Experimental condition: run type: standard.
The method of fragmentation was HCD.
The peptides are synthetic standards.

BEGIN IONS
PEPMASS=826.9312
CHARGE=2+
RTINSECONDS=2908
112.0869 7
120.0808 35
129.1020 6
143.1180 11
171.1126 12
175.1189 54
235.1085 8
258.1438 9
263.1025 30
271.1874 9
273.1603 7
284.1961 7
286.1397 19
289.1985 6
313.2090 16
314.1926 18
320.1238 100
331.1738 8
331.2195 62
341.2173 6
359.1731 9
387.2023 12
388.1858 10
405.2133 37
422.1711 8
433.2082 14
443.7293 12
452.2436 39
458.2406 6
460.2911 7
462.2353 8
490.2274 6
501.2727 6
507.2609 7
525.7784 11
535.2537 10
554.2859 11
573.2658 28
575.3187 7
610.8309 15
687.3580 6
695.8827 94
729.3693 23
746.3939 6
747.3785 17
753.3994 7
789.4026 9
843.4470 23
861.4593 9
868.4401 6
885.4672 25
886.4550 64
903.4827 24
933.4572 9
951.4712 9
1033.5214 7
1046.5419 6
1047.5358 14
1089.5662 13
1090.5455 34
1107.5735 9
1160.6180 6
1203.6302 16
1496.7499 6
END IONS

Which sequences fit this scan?
FDGLLGFPGGFVDRR, probability 99%

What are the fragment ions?
112.0869 immonium R-NH3, 120.0808 immonium F, 143.1180 int(GL-CO), 171.1126 int(GL), 175.1189 y1, 235.1085 a2, 263.1025 b2, 284.1961 int(GLL), 286.1397 int(DGL), 313.2090 y2-H2O, 314.1926 y2-NH3, 320.1238 b3, 331.2195 y2, 341.2173 int(GLLG), 359.1731 int(GFPG), 405.2133 a4, 433.2082 b4, 443.7293 y8-NH3++, 452.2436 y8++, 458.2406 int(PGGFV), 525.7784 y9++, 554.2859 y10++, 573.2658 int(PGGFVD), 610.8309 y11++, 695.8827 y13++, 753.3994 y14++, 789.4026 y7-NH3, 885.4672 y8-H2O, 903.4827 y8, 1033.5214 y9-NH3, 1089.5662 y10-H2O, 1090.5455 b11-H2O, 1107.5735 y10, 1203.6302 y11-NH3

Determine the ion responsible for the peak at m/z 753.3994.
The peak at m/z 753.3994 is the ion y14++, which here means the last 14 residues (DGLLGFPGGFVDRR), charge 2+.

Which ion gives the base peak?
The signal at m/z 320.1238 is annotated b3: the first 3 residues (FDG), charge 1+.

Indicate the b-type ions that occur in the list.
b2, b3 and b4.

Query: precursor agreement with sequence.
Referenced to the computed m/z of 826.9308, the error is +0.5 ppm.